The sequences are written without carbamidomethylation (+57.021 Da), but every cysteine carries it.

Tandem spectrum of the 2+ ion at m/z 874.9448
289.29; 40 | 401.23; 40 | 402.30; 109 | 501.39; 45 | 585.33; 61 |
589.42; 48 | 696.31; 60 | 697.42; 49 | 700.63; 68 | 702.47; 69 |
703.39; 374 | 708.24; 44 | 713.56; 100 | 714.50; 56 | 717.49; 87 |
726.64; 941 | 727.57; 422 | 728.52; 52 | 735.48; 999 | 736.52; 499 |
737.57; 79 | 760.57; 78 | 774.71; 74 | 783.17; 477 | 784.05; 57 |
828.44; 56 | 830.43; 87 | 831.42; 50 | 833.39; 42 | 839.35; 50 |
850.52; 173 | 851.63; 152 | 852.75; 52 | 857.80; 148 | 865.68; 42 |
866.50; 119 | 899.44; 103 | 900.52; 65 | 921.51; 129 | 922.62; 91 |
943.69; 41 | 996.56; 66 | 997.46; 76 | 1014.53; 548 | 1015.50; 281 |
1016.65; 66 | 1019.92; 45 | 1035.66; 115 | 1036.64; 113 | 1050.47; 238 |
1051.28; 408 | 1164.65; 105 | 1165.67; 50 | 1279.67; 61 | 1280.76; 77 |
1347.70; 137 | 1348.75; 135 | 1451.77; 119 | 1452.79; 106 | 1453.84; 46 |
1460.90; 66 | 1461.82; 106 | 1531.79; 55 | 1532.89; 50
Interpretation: ALLGDDENADPHVLAAK
Conf.: 99%
Modified residues: none
Formula: C75H121N21O27
Calculated mass: 1747.8741 Da
Backbone bonds with an ion: 12 of 16
Protein: Hyaluronan/mRNA-binding protein domain-containing protein (CHLRE_09g393358v5, A8J087)
Order taken from the database: A1-L2, G4-D5, P11-H12, A16-K17
Explained peaks: 289.29: y3, 402.30: y4, 501.39: y5, 735.48: y7, 850.52: y8, 921.51: y9, 1035.66: y10, 1164.65: y11, 1279.67: y12, 1451.77: y14, 726.64: y14++, 783.17: y15++, 585.33: b6, 828.44: b8, 899.44: b9, 1014.53: b10, 1347.70: b13, 1531.79: b15, 717.49: y7-H2O, 833.39: y8-NH3, 830.43: y16-H2O++, 696.31: b7-H2O, 996.56: b10-H2O, 997.46: b10-NH3, 736.52: y7 isotope, 900.52: b9 isotope, 922.62: y9 isotope, 1015.50: b10 isotope, 1165.67: y11 isotope, 1348.75: b13 isotope, 1452.79: y14 isotope, 1532.89: b15 isotope

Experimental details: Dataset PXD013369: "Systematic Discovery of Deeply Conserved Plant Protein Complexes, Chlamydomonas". The sample derives from Chlamydomonas reinhardtii. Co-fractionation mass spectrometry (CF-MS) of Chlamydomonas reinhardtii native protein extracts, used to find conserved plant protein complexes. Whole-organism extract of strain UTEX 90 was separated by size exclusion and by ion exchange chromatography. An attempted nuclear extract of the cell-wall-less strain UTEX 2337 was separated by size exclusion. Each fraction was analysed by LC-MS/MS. Sample details: run type: fraction series; strain: UTEX 2337 (cell wall-less); material: whole cells; extract: nuclear extract (CelLytic PN kit); method: size exclusion fractionation (BioSep-SEC-s4000), Orbitrap Fusion; fraction: 27. Proteolytic enzyme: trypsin. Fragment m/z values are accurate only to about 0.5.